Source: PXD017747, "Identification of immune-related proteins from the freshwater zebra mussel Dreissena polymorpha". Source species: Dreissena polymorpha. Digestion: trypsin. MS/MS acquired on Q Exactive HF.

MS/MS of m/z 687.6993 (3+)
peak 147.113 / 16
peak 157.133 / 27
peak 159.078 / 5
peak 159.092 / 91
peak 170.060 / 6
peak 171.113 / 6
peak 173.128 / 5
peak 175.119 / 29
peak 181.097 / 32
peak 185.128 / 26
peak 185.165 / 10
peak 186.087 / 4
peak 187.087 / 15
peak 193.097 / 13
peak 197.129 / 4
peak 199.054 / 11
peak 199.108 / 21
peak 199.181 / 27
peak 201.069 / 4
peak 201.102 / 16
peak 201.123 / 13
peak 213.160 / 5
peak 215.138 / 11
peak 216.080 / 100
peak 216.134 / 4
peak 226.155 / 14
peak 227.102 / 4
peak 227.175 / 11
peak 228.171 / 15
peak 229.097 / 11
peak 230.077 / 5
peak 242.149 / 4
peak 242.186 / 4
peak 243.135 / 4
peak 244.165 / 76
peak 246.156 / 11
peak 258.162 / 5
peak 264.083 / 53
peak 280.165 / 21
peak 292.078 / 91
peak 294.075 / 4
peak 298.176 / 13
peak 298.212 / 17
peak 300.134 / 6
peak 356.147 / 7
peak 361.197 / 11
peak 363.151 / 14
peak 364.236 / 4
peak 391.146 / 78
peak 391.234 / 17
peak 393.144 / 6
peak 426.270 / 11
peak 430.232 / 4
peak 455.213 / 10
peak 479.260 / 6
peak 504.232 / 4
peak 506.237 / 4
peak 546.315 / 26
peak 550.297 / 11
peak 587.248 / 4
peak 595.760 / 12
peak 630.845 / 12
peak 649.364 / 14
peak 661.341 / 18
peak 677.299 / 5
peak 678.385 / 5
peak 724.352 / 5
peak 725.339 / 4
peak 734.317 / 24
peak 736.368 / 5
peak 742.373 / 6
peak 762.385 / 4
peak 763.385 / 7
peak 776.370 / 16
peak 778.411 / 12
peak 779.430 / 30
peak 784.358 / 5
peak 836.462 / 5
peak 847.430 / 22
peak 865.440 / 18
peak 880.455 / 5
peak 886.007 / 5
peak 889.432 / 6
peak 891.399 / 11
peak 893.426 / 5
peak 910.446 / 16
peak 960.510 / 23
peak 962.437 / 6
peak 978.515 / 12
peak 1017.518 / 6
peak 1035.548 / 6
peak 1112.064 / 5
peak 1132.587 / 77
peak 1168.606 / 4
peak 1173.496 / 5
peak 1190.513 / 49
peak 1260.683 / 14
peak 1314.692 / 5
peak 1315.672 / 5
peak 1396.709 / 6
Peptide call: C[+57.0215]MVLPTVKPEEVSSLFPK (99%)
PTMs: carbamidomethylation on C1; Formula: C93H153N21O27S2; Error: +3.6 ppm; Matched intensity: 36%; Cleavages seen: 9 of 17; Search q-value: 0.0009; Source protein: Thioredoxin domain-containing protein (DPMN_148507, A0A9D4F9Z3); Position in protein: 188-205; Neutral mass: 2060.076 Da
Interpreted peaks: 147.113 [y1], 226.155 [y2-H2O], 244.165 [y2], 264.083 [a2], 280.165 [PTV-H2O internal], 292.078 [b2], 298.176 [PTV internal], 356.147 [PEE internal], 363.151 [a3], 391.146 [b3], 391.234 [y3], 426.270 [PTVK internal], 455.213 [PEEV internal], 504.232 [b4], 630.845 [y11^2], 678.385 [y6], 779.430 [y14^2], 1017.518 [y9-H2O], 1132.587 [y10], 1260.683 [y11]